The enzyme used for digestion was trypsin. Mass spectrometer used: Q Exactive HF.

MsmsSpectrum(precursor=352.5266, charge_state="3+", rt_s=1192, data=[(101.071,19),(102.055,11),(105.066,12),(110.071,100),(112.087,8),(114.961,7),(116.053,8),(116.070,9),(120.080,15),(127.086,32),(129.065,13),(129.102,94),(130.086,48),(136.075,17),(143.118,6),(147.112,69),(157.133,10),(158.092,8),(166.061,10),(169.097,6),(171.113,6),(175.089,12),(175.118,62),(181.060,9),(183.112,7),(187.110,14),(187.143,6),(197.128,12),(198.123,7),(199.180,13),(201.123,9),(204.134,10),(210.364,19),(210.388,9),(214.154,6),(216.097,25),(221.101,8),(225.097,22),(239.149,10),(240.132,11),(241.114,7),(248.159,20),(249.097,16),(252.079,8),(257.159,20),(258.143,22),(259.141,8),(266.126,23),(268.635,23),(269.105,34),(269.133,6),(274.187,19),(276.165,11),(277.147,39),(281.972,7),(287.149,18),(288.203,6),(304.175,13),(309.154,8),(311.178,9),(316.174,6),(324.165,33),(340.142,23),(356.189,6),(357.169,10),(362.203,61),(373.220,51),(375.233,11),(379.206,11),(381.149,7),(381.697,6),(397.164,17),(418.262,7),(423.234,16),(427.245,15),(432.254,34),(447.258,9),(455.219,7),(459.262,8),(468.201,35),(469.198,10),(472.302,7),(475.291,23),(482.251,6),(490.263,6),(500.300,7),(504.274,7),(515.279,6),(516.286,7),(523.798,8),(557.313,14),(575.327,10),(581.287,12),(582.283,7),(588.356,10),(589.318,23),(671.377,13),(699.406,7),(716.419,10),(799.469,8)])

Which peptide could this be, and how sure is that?
AMHQILSQK, 99%

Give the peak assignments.
101.07 -> imm Q, 110.07 -> imm H, 129.10 -> y1-H2O, 130.09 -> y1-NH3, 147.11 -> y1, 175.09 -> a2, 257.16 -> y2-H2O, 258.14 -> y2-NH3, 340.14 -> b3, 362.20 -> y3, 379.21 -> internal HQI, 397.16 -> internal MHQ, 427.25 -> y7++, 468.20 -> b4, 475.29 -> y4, 581.29 -> b5, 699.41 -> y6-NH3, 716.42 -> y6